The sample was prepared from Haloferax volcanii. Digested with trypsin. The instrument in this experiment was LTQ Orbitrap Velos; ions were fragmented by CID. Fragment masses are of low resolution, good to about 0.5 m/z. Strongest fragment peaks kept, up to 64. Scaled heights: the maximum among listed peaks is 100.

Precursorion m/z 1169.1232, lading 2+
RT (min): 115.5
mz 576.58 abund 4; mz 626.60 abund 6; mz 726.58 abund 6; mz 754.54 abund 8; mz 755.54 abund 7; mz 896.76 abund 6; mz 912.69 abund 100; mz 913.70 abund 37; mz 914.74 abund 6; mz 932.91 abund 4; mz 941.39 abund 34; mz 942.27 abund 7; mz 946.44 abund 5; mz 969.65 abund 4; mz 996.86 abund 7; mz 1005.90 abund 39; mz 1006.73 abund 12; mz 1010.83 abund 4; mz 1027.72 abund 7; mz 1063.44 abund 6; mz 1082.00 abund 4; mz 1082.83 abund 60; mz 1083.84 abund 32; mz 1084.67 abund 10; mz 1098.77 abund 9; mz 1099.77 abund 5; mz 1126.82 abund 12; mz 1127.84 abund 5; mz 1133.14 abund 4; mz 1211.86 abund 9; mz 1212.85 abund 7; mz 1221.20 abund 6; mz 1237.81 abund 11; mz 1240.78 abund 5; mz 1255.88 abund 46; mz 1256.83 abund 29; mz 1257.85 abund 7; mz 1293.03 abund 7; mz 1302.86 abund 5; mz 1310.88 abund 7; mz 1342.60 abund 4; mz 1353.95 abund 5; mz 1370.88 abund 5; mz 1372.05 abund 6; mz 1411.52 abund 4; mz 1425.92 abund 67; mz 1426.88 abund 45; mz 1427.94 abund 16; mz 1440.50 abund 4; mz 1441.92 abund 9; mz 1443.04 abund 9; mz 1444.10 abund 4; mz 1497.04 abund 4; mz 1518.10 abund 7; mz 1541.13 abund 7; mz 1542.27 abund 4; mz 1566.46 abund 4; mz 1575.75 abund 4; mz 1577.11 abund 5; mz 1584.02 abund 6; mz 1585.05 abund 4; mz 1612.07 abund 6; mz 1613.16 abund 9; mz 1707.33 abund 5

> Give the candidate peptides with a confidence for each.
VLDEIRAVADEVDASPAQVALR [confident]

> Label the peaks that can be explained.
726.58 (b6), 754.54 (y7), 896.76 (b8), 912.69 (y9), 913.70 (y9 iso1), 941.39 (y18^2), 1005.90 (y19^2), 1027.72 (y10), 1082.83 (b10), 1083.84 (b10 iso1), 1126.82 (y11), 1127.84 (y11 iso1), 1211.86 (b11), 1212.85 (b11 iso1), 1237.81 (y12-H2O), 1255.88 (y12), 1256.83 (y12 iso1), 1310.88 (b12), 1370.88 (y13), 1425.92 (b13), 1426.88 (b13 iso1), 1441.92 (y14), 1443.04 (y14 iso1), 1497.04 (b14), 1584.02 (b15), 1585.05 (b15 iso1), 1612.07 (y16)